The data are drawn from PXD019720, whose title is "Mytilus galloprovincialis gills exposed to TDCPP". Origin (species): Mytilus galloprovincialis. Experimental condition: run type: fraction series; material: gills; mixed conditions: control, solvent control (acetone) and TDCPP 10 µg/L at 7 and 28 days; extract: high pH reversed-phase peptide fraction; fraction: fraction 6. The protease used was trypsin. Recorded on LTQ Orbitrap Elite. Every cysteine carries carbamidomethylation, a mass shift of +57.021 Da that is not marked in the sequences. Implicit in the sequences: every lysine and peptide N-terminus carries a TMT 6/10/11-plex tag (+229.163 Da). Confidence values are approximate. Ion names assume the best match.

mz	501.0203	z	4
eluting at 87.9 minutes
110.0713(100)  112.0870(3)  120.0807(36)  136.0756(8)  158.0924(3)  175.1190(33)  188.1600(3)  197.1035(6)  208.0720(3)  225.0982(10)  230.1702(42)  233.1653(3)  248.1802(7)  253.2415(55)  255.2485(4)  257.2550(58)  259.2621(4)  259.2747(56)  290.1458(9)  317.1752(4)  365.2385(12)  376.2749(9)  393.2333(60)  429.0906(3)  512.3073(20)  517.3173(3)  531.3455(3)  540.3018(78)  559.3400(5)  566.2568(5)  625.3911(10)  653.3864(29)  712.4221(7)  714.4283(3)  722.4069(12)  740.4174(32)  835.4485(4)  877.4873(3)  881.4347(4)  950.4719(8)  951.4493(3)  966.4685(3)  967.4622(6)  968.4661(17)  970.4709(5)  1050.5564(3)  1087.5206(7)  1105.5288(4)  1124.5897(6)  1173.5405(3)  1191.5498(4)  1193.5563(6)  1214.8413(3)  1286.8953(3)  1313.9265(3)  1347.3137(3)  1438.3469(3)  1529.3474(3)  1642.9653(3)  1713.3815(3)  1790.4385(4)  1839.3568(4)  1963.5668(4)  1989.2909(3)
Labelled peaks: 175.1190 is y1 +R | 290.1458 is y2 +D | 566.2568 is y4 +FE | 1124.5897 is y7 +SNK | 393.2333 is b1 +Y | 540.3018 is b2 +F | 653.3864 is b3 +I | 740.4174 is b4 +S | 158.0924 is y1-NH3 | 722.4069 is b4-H2O | 365.2385 is a1 | 512.3073 is a2 | 625.3911 is a3 | 712.4221 is a4 | 197.1035 is internal SH-CO | 225.0982 is internal SH | 559.3400 is internal SNK | 110.0713 is imm. H | 112.0870 is imm. R-NH3 | 120.0807 is imm. F | 136.0756 is imm. Y | 230.1702 is whole tag
Top candidate: YFISHSNKFEDR
Conf.: high, 99%
Modifications: only the fixed ones
Precursor mass error: -0.0 ppm
Matched intensity: 61%
Cleavages seen: 8 of 11
Protein match: TIR domain-containing protein (MGAL_10B010056, A0A8B6DY63)
Observed mass: 2000.052 Da